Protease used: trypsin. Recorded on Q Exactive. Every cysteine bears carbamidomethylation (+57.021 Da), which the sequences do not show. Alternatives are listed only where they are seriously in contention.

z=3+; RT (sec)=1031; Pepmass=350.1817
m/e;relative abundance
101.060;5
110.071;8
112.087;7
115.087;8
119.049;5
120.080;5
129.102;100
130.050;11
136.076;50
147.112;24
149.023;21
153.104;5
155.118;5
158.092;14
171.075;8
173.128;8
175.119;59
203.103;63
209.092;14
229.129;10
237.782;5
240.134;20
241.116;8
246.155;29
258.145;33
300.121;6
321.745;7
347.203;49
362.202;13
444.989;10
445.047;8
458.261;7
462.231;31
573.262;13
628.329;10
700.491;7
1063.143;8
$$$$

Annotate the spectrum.
175.119  y(1) +R
246.155  y(2) +A
347.203  y(3) +T
462.231  y(4) +D
258.145  b(2) +KE
458.261  b(4) +SI
158.092  y(1)-NH3
229.129  y(2)-NH3
573.262  y(5)-H2O
240.134  b(2)-H2O
241.116  b(2)-NH3
112.087  immonium R-NH3

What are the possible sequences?
  KESIEDTAR, near certain, 99%